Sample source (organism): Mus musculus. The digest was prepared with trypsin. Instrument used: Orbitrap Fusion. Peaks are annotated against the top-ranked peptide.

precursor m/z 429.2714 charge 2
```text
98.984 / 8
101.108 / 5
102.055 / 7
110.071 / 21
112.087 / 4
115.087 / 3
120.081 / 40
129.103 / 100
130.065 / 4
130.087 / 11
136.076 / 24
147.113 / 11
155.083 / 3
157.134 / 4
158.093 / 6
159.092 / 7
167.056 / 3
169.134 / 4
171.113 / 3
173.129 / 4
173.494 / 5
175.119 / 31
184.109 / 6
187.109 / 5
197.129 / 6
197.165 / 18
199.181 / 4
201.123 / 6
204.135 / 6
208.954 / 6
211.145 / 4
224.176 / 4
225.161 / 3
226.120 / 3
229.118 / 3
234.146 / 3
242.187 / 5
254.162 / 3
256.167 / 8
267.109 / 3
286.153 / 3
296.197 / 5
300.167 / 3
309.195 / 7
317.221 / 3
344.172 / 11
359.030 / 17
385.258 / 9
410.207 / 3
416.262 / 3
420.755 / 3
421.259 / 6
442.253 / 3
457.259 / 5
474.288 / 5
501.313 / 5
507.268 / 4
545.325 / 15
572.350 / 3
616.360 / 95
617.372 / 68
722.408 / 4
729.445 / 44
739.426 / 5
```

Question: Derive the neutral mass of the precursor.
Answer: The neutral mass is 856.528 Da, from (m/z − 1.00728) × 2.

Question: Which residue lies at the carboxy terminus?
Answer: Arginine, symbol R.

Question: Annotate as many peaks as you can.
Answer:
m/z 101.108: a1
m/z 112.087: immonium R-17
m/z 158.093: y1-17
m/z 159.092: immonium W
m/z 175.119: y1
m/z 224.176: b2-18
m/z 225.161: b2-17
m/z 242.187: b2
m/z 256.167: internal IAA
m/z 296.197: b3-17
m/z 300.167: y5-17(2+)
m/z 344.172: y2-17
m/z 420.755: prec-17(2+)
m/z 457.259: y3-17
m/z 474.288: y3
m/z 545.325: y4
m/z 616.360: y5
m/z 729.445: y6

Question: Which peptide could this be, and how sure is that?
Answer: KIAALWR
Estimated probability: 99%

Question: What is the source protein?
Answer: Transcription factor A, mitochondrial (Tfam, P40630), residues 82 to 88.